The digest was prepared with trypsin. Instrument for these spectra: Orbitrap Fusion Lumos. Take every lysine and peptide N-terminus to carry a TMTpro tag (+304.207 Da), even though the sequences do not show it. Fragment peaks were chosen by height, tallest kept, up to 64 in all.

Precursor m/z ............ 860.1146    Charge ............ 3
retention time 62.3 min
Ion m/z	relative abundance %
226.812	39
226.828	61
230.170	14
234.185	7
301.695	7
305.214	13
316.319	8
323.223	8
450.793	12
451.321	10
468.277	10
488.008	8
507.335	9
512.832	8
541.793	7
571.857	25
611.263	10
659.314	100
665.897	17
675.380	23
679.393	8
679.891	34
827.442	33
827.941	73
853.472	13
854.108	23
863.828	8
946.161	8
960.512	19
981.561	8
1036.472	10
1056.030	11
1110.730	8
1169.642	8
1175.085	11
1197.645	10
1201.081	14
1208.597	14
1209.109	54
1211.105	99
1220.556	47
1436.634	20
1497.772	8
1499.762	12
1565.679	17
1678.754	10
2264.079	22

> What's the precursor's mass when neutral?
2577.322 Da, the result of (m/z minus 1.00728) times 3.

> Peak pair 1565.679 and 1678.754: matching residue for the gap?
The interval measures 113.075 and matches leucine or isoleucine (L/I), residue mass 113.084.

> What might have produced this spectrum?
YKIESEPSYVDGYYTR
Posterior probability: 99%

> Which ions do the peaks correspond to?
305.214 is whole tag, 450.793 is b2(2+), 468.277 is b1, 507.335 is b3(2+), 571.857 is b4(2+), 659.314 is y5, 679.891 is b6(2+), 853.472 is b9(2+), 854.108 is parent-18(3+), 960.512 is b11(2+), 1036.472 is y8, 1056.030 is y15(2+), 1220.556 is y10, 1436.634 is y12, 1565.679 is y13, 1678.754 is y14

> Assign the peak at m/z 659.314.
m/z 659.314 represents y5, namely the last 5 residues (GYYTR), charge 1+.